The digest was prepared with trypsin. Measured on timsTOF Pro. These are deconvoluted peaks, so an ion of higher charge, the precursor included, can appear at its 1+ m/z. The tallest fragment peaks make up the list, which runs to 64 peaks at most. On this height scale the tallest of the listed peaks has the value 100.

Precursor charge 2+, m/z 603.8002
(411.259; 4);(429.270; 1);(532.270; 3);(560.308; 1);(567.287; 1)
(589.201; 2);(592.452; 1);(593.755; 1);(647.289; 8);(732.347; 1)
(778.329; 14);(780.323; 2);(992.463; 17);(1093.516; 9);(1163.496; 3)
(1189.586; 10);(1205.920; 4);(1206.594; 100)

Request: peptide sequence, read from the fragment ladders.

The 2+ precursor ion, m/z 603.8002, has neutral mass 1205.586 Da.

Stepping through the y ions from the C-terminus, beginning from water plus a proton (19.018):
y(n) 532.270: +513.252 = a stretch that the mass alone does not identify
y(n) 647.289: +115.019 = D
y(n) 778.329: +131.040 = M
y(n) 992.463: +214.134 = perhaps L/I + T (order unknown)
y(n) 1093.516: +101.053 = T
MH+ - last y ion: 113.08 = L/I

Reading the b ions from the N-terminus, with a proton (1.007) as the start:
b(n) 429.270: +428.263 = a stretch that the mass alone does not identify
b(n) 560.308: +131.038 = M
b(n) 732.347: +172.039 = perhaps D + G (order unknown)
Last b ion to MH+ minus water: 456.24 = a stretch that the mass alone does not identify

Across the two ladders, b 732.347 to the complement of y 532.270: 57.02 = G

Reading, N- to C-terminus: LT[214.134]MDG[456.24] (unresolved stretches are given as masses). L stands for leucine or isoleucine, which have the same mass.

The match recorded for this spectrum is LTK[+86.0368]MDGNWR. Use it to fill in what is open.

214.134: K[+86.0368], 214.132 by calculation
456.24: NWR, 456.223 by calculation
Peptide mass: 1205.586 Da (calculated).

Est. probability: 90%
Labelled peaks: 411.259 = b3-H2O, 429.270 = b3, 532.270 = y4, 560.308 = b4, 647.289 = y5, 732.347 = b6, 778.329 = y6, 992.463 = y7, 1093.516 = y8, 1206.594 = prec